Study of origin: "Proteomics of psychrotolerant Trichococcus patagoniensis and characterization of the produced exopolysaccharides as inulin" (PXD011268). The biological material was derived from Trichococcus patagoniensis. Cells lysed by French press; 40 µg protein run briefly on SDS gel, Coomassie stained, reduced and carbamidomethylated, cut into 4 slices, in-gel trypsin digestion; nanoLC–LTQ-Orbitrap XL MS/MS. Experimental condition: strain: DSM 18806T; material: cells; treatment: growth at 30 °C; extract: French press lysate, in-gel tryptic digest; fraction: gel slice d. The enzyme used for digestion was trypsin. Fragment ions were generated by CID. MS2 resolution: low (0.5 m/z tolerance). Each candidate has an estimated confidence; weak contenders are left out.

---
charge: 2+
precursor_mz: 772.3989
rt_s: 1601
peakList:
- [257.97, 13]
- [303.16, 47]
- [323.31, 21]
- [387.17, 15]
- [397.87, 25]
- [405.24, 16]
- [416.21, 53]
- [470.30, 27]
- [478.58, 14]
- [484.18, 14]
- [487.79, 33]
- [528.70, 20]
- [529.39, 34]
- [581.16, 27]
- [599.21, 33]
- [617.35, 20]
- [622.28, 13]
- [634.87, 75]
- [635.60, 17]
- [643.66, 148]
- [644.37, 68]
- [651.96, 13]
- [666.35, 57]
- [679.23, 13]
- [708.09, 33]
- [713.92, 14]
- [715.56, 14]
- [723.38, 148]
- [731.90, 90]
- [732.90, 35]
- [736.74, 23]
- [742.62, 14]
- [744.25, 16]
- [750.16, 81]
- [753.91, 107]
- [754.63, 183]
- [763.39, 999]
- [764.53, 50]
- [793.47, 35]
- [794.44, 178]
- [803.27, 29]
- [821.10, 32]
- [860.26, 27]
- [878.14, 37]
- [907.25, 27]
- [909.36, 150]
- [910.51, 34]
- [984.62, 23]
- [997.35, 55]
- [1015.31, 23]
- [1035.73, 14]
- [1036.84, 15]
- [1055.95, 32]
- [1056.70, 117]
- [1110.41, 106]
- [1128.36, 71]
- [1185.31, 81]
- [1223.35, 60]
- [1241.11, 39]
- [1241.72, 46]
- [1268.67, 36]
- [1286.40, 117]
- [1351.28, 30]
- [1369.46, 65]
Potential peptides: {"EKTEFDAGHILGAR": 0.99}
Chemical formula: C67H106N20O22
Mass error: +2.7 ppm
Bonds covered: 12 of 13
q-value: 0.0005
Protein: Rhodanese-related sulfurtransferase (C8U37_10719, A0A2T5ILE6)
Interpreted peaks: 303.16 is y3+ | 416.21 is y4+ | 529.39 is y5+ | 666.35 is y6+ | 723.38 is y7+ | 794.44 is y8+ | 397.87 is y8++ | 909.36 is y9+ | 1056.70 is y10+ | 528.70 is y10++ | 1185.31 is y11+ | 1286.40 is y12+ | 643.66 is y12++ | 708.09 is y13++ | 750.16 is b6+ | 821.10 is b7+ | 878.14 is b8+ | 1015.31 is b9+ | 1128.36 is b10+ | 1241.72 is b11+ | 1369.46 is b13+ | 1268.67 is y12-H2O+ | 470.30 is b4-H2O+ | 803.27 is b7-H2O+ | 860.26 is b8-H2O+ | 997.35 is b9-H2O+ | 1110.41 is b10-H2O+ | 763.39 is parent-H2O++ | 910.51 is y9+ M+1